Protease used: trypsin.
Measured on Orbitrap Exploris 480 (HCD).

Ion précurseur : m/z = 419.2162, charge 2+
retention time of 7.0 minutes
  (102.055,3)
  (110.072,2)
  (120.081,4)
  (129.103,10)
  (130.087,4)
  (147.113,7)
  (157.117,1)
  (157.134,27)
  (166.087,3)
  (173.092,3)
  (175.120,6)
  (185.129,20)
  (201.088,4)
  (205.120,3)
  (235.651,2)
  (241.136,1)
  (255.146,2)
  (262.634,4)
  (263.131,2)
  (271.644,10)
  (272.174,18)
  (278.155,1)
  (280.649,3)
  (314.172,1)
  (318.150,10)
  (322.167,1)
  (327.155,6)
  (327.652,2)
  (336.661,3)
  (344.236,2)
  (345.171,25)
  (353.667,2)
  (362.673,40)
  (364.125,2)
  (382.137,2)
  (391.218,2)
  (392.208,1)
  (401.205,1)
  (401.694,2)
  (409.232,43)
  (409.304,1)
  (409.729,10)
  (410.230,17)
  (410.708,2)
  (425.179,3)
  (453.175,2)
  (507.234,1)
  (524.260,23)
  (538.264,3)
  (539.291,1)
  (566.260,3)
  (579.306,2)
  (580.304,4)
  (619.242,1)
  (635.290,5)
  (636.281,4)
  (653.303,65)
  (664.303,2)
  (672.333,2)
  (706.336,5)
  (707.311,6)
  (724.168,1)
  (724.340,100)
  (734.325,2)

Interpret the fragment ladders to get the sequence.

Precursor at m/z 419.2162 and 2+, hence neutral mass 836.418 Da.

Stepping through the y ions from the C-terminus, beginning from water plus a proton (19.018):
y1 175.120: +156.102 = R
y2 272.174: +97.054 = P
y3 409.232: +137.058 = H
y4 524.260: +115.028 = D
y5 653.303: +129.043 = E
y6 724.340: +71.037 = A
Delta (MH+ - last y): 113.09 = L/I

The b series goes from the N-terminus, and its starting value is a proton (1.007):
b2 185.129: +184.122 = maybe A + L/I; order not shown
b3 314.172: +129.043 = E
b5 566.260: +252.088 = maybe D + H; order not shown
Difference between MH+ less water and the last b ion: 253.15 = maybe P + R; order not shown

The peptide matched here is IAEDHPR; its mass is calculated as 836.414 Da. Note that the steps do not separate L from I.

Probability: 99%
Explained peaks: y(1)+ 175.120 | y(2)+ 272.174 | y(3)+ 409.232 | y(4)+ 524.260 | y(4)++ 262.634 | y(5)+ 653.303 | y(5)++ 327.155 | y(6)+ 724.340 | y(6)++ 362.673 | b(2)+ 185.129 | b(3)+ 314.172 | b(5)+ 566.260 | y(2)-NH3+ 255.146 | y(3)-NH3+ 392.208 | y(4)-NH3+ 507.234 | y(5)-H2O+ 635.290 | y(5)-NH3+ 636.281 | y(5)-H2O++ 318.150 | y(6)-H2O+ 706.336 | y(6)-NH3+ 707.311 | y(6)-H2O++ 353.667 | a(2)+ 157.134 | a(5)+ 538.264 | internal-AE-CO 173.092 | internal-AE 201.088 | internal-EDH-H2O 364.125 | internal-EDH 382.137 | internal-AEDH 453.175 | Imm-E 102.055 | Imm-H 110.072